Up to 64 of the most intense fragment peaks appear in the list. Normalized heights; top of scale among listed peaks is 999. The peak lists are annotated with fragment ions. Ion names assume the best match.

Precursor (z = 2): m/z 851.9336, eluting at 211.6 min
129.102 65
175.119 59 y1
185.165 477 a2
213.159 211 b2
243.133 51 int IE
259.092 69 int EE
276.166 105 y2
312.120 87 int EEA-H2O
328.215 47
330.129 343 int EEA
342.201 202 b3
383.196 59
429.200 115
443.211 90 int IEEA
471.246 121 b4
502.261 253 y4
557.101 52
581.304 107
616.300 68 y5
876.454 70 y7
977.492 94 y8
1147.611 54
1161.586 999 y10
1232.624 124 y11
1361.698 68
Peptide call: VIEEAPSTFLNPETR (almost certain, 99%)
Elemental formula: C75H119N19O26
Mass error: -2.8 ppm
Explained intensity: 86%
Backbone bonds with an ion: 10 of 14
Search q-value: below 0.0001
Protein: Propionyl-CoA carboxylase alpha chain, mitochondrial (TRIADDRAFT_49717, B3RM07)
Neutral mass: 1701.853 Da

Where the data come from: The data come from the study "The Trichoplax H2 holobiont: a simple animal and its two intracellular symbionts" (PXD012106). The sample was prepared from Trichoplax sp. H2. Sample details: material: whole animals. For digestion, trypsin was used. The instrument was Q Exactive, and the fragmentation method was HCD.